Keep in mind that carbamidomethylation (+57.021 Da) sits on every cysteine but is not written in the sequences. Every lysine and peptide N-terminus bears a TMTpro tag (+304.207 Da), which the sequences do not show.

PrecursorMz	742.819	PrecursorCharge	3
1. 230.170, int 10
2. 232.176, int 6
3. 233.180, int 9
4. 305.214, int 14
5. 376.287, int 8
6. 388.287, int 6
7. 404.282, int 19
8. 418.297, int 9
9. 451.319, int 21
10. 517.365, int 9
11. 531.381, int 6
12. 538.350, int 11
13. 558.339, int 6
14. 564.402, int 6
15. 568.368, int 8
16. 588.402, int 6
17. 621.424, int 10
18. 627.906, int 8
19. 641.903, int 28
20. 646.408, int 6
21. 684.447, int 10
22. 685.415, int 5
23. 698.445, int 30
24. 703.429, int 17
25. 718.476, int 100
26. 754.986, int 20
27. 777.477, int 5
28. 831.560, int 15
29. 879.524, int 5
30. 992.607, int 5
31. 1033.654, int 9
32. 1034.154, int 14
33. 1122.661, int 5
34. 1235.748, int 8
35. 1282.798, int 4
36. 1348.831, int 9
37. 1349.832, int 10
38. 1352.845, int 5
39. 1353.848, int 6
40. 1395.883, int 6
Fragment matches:
mz,ion
451.32,y1 +K
564.40,y2 +L
621.42,y3 +G
718.48,y4 +P
831.56,y5 +I
404.28,b1 +V
517.37,b2 +L
588.40,b3 +A
703.43,b4 +D
568.37,b5^2 +K
1282.80,b6 +F
641.90,b6^2
1395.88,b7 +I
698.45,b7^2
754.99,b8^2 +I
685.42,b4-H2O
376.29,a1
305.21,cleaved tag
Rank 1: VLADKFIIPGLK
Confidence: confident
Chemical formula: C88[13C]21H183N17[15N]6O24
Theoretical neutral mass: 2225.4333 Da
Explained intensity: 66%
Bond coverage: 11 of 11
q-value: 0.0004
Observed mass: 2225.435 Da

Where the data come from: Source organism: Homo sapiens. Proteins were proteolysed with trypsin. The spectra come from Orbitrap Exploris 480, and fragmentation was by HCD.